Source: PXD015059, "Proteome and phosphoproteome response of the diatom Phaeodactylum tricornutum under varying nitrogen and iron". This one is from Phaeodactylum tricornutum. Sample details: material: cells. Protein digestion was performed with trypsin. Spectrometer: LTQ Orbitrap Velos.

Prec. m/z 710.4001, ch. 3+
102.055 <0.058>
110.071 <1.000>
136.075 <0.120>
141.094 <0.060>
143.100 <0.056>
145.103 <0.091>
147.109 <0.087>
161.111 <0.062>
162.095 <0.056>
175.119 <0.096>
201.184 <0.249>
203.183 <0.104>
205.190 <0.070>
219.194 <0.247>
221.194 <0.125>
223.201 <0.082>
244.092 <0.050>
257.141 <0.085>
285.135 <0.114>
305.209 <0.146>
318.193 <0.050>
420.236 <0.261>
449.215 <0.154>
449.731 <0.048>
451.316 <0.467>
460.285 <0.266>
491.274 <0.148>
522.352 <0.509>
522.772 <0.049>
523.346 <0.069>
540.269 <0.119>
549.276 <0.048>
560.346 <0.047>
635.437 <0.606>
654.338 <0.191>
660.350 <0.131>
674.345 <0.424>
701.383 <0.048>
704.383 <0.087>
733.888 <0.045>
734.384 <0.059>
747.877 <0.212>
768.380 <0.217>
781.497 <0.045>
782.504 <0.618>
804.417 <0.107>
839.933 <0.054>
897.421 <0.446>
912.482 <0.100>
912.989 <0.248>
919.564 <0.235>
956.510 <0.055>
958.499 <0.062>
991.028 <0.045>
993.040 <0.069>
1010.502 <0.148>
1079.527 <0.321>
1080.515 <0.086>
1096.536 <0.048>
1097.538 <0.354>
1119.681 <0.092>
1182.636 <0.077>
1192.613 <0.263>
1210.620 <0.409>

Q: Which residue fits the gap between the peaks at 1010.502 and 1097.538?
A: Spacing 87.036 -> serine (S), residue mass 87.032.

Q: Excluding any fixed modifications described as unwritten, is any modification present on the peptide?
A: Yes, this peptide has an iTRAQ 8-plex tag on the N-terminus and an iTRAQ 8-plex tag on K13.

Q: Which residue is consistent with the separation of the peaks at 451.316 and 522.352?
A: The gap is 71.036, which matches alanine (A), residue mass 71.037.

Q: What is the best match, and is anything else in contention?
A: [iTRAQ8plex]-DAYNELSLHFLAK[iTRAQ8plex], probability 0.99

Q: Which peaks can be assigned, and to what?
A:
- 102.055: E immonium
- 110.071: H immonium
- 136.075: Y immonium
- 244.092: int. NE
- 257.141: int. HF-CO
- 285.135: int. HF
- 305.209: tag ion
- 420.236: b1
- 451.316: y1
- 460.285: y5(2+)
- 491.274: b2
- 522.352: y2
- 560.346: y7(2+)
- 635.437: y3
- 654.338: b3
- 674.345: b9(2+)
- 747.877: b10(2+)
- 768.380: b4
- 782.504: y4
- 804.417: b11(2+)
- 839.933: b12(2+)
- 897.421: b5
- 919.564: y5
- 1010.502: b6
- 1079.527: b7-H2O
- 1080.515: b7-NH3
- 1097.538: b7
- 1119.681: y7
- 1192.613: b8-H2O
- 1210.620: b8